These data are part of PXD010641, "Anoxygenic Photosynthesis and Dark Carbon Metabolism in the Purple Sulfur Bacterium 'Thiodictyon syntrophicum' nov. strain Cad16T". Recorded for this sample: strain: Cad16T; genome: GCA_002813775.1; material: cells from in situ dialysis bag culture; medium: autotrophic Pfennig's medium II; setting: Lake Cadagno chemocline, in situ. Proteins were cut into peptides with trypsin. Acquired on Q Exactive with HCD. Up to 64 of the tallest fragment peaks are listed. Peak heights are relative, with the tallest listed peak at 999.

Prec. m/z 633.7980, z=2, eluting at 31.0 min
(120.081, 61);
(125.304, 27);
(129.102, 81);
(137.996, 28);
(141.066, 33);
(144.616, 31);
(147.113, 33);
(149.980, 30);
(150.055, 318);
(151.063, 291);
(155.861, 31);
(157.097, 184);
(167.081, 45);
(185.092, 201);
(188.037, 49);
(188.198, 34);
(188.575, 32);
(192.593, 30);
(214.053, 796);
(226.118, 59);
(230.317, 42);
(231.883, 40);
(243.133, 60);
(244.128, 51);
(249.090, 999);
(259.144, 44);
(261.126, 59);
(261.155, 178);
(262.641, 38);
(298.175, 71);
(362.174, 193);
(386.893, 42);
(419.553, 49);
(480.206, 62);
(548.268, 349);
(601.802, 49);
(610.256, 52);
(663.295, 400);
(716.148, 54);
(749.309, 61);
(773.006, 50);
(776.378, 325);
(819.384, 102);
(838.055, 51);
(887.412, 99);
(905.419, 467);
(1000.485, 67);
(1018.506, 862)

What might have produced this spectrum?
TM[+15.9949]IELDGTENK (confidence 0.99)

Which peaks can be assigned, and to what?
b2 at 249.09; y9 at 1018.51; y8 at 905.42; y6 at 663.30; y5 at 548.27; y7 at 776.38; b2-CH4SO at 185.09; b3 at 362.17; y2 at 261.16; y8-H2O at 887.41; y1-H2O at 129.10; b3-CH4SO at 298.18; y9-H2O at 1000.49; internal IE at 243.13; internal M[+15.9949]I at 261.13; y2-NH3 at 244.13; prec-CH4SO++ at 601.80; y1 at 147.11

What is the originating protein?
Enolase (eno, A0A2K8UD82), residues 93 to 103.

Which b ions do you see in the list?
b2 and b3.

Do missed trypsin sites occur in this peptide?
None.